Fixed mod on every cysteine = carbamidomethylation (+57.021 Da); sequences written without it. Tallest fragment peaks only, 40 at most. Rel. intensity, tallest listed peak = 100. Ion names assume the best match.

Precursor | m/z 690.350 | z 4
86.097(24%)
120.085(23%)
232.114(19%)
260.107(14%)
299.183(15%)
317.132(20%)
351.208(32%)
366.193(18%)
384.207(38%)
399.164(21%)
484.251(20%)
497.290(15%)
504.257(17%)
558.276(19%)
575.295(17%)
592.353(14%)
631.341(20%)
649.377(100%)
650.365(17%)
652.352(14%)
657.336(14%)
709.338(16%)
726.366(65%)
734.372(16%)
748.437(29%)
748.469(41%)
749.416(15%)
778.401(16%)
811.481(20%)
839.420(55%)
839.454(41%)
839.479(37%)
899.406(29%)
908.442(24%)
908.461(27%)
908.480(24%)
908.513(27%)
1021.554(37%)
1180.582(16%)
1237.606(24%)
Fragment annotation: 86.097 = imm. L/I, 120.085 = imm. F, 232.114 = internal CV-CO, 260.107 = internal CV, 317.132 = internal CVG, 351.208 = y3, 366.193 = b3-H2O, 384.207 = b3, 497.290 = b4, 592.353 = y5, 649.377 = y6, 709.338 = b6-NH3, 726.366 = b6, 748.437 = y7, 839.454 = b7, 908.480 = y8, 1021.554 = y9, 1180.582 = b10, 1237.606 = b11
First choice: FVHLDNLPEDGLQCVLCVGLQFGK
ID confidence: near certain, 99%
Other possibilities: none
PTMs: only the fixed ones; Formula: C123H192N32O36S2; Intensity explained: 54%; Bond coverage: 12 of 23; Protein match: Zinc finger protein 638 (ZNF638, Q14966); Location: 1010-1033; Neutral mass: 2757.371 Da

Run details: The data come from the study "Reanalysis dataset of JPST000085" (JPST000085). This sample is of Homo sapiens origin. Sample details: strain: 585A1 induced pluripotent stem cell line; material: cells. Enzyme used for proteolysis: trypsin. Acquired on TripleTOF 5600.